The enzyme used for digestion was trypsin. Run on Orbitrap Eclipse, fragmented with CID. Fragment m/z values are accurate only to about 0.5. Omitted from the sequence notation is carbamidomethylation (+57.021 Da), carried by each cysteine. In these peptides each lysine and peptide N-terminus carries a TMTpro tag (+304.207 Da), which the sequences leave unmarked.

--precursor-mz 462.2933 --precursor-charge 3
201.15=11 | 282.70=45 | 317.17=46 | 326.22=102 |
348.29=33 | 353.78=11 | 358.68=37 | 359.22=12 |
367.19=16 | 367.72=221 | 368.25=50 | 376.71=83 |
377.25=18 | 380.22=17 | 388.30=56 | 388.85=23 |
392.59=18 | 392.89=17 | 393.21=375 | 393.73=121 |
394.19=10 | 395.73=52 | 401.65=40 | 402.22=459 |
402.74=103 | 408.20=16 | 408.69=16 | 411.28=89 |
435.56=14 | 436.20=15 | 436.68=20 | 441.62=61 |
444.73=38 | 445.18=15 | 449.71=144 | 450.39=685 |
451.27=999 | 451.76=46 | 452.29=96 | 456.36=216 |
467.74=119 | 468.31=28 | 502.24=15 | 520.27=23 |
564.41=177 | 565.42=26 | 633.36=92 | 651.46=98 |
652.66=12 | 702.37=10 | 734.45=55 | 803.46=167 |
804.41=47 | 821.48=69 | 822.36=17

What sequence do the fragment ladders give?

The precursor ion at m/z 462.2933 carries charge 3+, so its neutral mass is 1383.858 Da.

We read the y series from the C-terminus, starting from water plus a proton (19.018):
y1 451.27: +432.25 = K(+304.21)
y2 564.41: +113.14 = L/I
y3 651.46: +87.05 = S
What is left from the last y ion to MH+: 733.41 = residues not identified by this step

b series from the N-terminal end, starting value H+ (1.007):
b2 520.27: +519.26 = a gap, perhaps N + T, or Q + S, after taking off the terminal +304.21
b3 633.36: +113.09 = L/I
b4 734.45: +101.09 = T
b5 821.48: +87.03 = S
Gap from the last b ion to MH+ - H2O: 545.37 = a gap, perhaps K(+304.21) + L/I

So far the sequence reads (519.26 Da)LTSLK, with masses in place of the unread parts. Mass does not tell L from I, so L stands for either.

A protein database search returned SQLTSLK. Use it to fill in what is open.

519.26: [+304.2071]-SQ, 519.298 by calculation
Total: 1383.858 Da calculated, 1383.858 Da from the precursor.

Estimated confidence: confident
Ions assigned: 282.70: y_2 2+, 326.22: y_3 2+, 358.68: b_4-H2O 2+, 367.72: b_4 2+ or y_4-H2O 2+, 376.71: y_4 2+, 402.22: b_5-H2O 2+, 411.28: b_5 2+, 451.27: y_1, 456.36: precursor-H2O 3+, 467.74: b_6 2+, 520.27: b_2, 564.41: y_2, 565.42: y_2 13C, 633.36: b_3, 651.46: y_3, 652.66: y_3 13C, 734.45: b_4, 803.46: b_5-H2O, 821.48: b_5, 822.36: b_5 13C